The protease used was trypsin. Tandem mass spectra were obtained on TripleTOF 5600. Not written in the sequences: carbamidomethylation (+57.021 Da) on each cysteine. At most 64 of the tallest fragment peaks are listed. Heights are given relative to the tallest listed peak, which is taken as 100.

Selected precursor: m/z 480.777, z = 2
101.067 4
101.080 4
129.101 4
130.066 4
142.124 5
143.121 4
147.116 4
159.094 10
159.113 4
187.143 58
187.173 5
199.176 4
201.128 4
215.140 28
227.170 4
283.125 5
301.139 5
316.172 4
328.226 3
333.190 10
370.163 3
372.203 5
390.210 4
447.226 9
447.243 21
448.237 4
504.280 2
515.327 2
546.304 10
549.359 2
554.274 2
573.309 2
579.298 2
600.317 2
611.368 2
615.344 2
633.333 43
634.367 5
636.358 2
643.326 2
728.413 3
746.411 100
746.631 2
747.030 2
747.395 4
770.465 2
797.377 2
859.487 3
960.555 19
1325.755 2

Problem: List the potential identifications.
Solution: TLLSVGGWK (99%)

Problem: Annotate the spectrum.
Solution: 333.190 y2 | 390.210 y3 | 447.243 y4 | 546.304 y5 | 633.333 y6 | 746.411 y7 | 859.487 y8 | 215.140 b2 | 328.226 b3 | 129.101 y1-18 | 372.203 y3-18 | 728.413 y7-18 | 187.143 a2 | 159.094 immonium W

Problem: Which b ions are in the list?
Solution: b2 and b3.

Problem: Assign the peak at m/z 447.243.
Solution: m/z 447.243 is assigned as y4, that is, the last 4 residues (GGWK), charge 1+.

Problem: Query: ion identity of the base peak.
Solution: m/z 746.411 is labelled y7, which refers to the last 7 residues (LSVGGWK), charge 1+.